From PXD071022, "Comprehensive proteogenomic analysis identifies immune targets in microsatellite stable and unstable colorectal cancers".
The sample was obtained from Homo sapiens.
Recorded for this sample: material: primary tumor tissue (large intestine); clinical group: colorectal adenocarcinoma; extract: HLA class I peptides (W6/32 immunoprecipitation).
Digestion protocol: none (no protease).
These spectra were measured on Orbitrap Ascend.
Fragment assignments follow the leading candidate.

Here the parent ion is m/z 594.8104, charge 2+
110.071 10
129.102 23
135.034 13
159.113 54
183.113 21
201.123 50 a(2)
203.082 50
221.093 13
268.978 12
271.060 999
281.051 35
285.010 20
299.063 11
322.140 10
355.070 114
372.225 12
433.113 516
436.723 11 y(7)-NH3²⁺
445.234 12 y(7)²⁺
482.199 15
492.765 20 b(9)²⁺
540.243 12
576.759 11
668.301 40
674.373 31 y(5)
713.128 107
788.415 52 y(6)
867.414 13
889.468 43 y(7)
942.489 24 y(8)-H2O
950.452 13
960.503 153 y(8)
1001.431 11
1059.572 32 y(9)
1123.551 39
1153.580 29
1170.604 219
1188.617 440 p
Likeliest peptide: EVATNGKQRW 90%
Precursor error: +1.3 ppm; Intensity explained: 26%; Bonds covered: 6 of 9; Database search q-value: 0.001